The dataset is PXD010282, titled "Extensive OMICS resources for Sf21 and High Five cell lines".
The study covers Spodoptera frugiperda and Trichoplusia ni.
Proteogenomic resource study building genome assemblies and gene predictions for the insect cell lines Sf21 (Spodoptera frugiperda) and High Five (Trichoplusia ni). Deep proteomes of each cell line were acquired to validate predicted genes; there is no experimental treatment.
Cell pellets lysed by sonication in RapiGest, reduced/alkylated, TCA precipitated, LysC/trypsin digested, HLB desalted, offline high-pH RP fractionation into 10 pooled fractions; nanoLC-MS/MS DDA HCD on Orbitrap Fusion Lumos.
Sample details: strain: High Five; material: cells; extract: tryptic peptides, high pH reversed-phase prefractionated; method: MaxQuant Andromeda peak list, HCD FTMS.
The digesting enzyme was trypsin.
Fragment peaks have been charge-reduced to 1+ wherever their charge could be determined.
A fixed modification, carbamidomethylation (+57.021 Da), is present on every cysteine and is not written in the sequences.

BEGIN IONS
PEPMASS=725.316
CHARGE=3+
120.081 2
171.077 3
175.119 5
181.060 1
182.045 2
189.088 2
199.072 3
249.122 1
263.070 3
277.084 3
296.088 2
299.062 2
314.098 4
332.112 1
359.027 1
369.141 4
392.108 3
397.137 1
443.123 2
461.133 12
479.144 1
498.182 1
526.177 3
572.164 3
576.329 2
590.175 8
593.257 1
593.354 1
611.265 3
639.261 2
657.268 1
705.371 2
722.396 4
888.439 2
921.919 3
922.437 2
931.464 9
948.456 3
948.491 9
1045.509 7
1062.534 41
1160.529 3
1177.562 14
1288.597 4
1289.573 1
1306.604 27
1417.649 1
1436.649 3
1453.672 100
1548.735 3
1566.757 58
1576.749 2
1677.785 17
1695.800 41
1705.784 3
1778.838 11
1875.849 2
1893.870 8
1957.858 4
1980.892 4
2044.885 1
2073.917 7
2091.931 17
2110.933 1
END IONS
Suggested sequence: ESDM[Oxidation]ELFEDNPEEYVRR - secure
Share of listed intensity explained: 84%
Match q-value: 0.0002
Neutral mass: 2172.926 Da
Residues whose order the peaks leave open: P11-E12, Y14-R16
Assigned peaks:
- y(11), 1453.67
- y(12), 1566.76
- y(8), 1062.53
- y(13), 1695.80
- y(10), 1306.60
- y(13)-H2O, 1677.79
- y(9), 1177.56
- b(4)-H2O, 461.13
- y(14)-CH4SO, 1778.84
- y(7)-NH3, 931.46
- y(7), 948.49
- y(15)-CH4SO, 1893.87
- b(5)-H2O, 590.18
- y(8)-NH3, 1045.51
- y(1), 175.12
- y(10)-H2O, 1288.60
- b(3)-H2O, 314.10
- y(5), 722.40
- y(16)-CH4SO, 1980.89
- y(15), 1957.86
- y(12)-H2O, 1548.74
- y(14)^2+, 921.92
- M[Oxidation]E internal, 277.08
- b(2)-H2O, 199.07
- DM[Oxidation] internal, 263.07
- y(11)-NH3, 1436.65
- y(9)-NH3, 1160.53
- Imm-F, 120.08
- a(2), 189.09
- y(5)-NH3, 705.37
- y(4)-NH3, 576.33
- b(3), 332.11
- y(4), 593.35
- y(10)-NH3, 1289.57
- b(4), 479.14
- y(16), 2044.89